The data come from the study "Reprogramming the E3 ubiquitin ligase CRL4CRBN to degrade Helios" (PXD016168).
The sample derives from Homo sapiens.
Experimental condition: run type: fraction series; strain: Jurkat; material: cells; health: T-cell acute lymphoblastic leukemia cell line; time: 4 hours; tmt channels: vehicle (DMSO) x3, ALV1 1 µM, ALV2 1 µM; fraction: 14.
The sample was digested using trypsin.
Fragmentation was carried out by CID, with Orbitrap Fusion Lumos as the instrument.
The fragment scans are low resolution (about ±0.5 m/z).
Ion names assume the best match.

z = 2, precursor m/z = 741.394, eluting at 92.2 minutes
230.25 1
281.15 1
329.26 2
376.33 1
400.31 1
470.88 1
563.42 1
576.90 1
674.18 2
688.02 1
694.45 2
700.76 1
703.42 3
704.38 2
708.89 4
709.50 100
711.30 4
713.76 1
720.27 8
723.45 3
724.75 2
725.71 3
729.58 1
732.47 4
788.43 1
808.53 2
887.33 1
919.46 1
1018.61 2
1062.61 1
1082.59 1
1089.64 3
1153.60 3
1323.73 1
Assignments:
563.42,b3
694.45,b4
732.47,precursor-H2O++
808.53,b5
1018.61,b7
1089.64,b8
1153.60,y10
Shortlist:
- [TMT6plex]-VAYMNPIAM[Oxidation]AR (prob. 90%)
PTMs: a TMT 6/10/11-plex tag on the N-terminus and oxidation on M9; Intensity explained: 10%